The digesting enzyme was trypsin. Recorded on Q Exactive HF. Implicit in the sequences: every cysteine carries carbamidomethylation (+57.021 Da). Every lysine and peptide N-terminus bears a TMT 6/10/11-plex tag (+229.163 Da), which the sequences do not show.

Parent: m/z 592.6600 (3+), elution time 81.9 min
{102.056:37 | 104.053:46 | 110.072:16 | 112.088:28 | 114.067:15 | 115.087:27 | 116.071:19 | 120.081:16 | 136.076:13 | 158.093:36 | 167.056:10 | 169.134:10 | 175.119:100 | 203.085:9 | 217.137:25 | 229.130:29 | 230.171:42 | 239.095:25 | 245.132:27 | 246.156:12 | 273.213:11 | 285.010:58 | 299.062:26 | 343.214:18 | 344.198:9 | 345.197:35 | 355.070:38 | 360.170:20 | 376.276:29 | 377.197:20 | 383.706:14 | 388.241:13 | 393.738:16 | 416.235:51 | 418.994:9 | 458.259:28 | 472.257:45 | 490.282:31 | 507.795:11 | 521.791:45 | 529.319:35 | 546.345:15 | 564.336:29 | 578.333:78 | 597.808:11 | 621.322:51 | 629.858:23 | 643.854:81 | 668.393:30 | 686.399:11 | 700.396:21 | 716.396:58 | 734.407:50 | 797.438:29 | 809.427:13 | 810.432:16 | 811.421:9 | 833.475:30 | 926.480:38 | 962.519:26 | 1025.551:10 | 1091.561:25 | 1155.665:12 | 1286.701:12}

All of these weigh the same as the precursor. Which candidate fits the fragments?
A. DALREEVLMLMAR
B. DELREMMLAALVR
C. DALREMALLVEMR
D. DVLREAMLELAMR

Choice A (DALREEVLMLMAR). Number of matched b and y ions: 21 for A, 3 for B, 8 for C and 8 for D.

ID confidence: highly likely, 90%
Peak annotations: 175.119 (y1), 643.854 (b9(2+)), 578.333 (b8(2+)), 716.396 (y12(2+)), 621.322 (y5), 416.235 (b2), 734.407 (y6), 104.053 (Imm-M), 521.791 (b7(2+)), 472.257 (b6(2+)), 230.171 (cleaved tag), 926.480 (b6-NH3), 102.056 (Imm-E), 158.093 (y1-NH3), 345.197 (b1), 529.319 (b3), 490.282 (y4), 833.475 (y7), 668.393 (b4-NH3), 797.438 (b5-NH3), 229.130 (y2-NH3), 112.088 (Imm-R-NH3), 245.132 (internal LM), 962.519 (y8), 1091.561 (y9), 217.137 (internal LM-CO), 700.396 (b10(2+)), 360.170 (y3-NH3), 377.197 (y3), 343.214 (b4(2+)), 388.241 (a2), 1286.701 (b9), 246.156 (y2), 1155.665 (b8), 1025.551 (b7-NH3), 203.085 (internal MA), 344.198 (internal VLM)